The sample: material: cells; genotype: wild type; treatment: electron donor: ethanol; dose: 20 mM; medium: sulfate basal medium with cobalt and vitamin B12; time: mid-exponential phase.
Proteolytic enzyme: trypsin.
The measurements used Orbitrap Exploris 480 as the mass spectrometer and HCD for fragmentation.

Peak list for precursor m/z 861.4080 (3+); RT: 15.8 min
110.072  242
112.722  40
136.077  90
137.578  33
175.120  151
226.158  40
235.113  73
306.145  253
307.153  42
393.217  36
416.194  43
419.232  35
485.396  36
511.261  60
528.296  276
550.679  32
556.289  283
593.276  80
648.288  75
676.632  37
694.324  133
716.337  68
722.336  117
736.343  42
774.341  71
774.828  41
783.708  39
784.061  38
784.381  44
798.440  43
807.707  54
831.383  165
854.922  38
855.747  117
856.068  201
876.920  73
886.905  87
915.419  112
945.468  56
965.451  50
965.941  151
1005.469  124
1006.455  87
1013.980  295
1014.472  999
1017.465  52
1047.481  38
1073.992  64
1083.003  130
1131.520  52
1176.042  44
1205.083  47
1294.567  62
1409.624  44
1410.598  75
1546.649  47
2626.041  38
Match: YAALHPTGPKHDYNWHTTAMDR (confidence 0.99)
Formula: C115H164N34O33S
Precursor mass error: +3.9 ppm
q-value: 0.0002
Order taken from the database: Y1-A2, T7-K10, T18-D21
Explained peaks: 175.120 (y1), 593.276 (y5), 694.324 (y6), 831.383 (y7), 416.194 (y7^2), 1017.465 (y8), 1131.520 (y9), 1294.567 (y10), 1409.624 (y11), 1546.649 (y12), 965.451 (y16^2), 1013.980 (y17^2), 235.113 (b2), 306.145 (b3), 419.232 (b4), 556.289 (b5), 1005.469 (y17-NH3^2), 1073.992 (y18-NH3^2), 528.296 (a5), 855.747 (precursor-NH3^3), 110.072 (imm. H), 136.077 (imm. Y)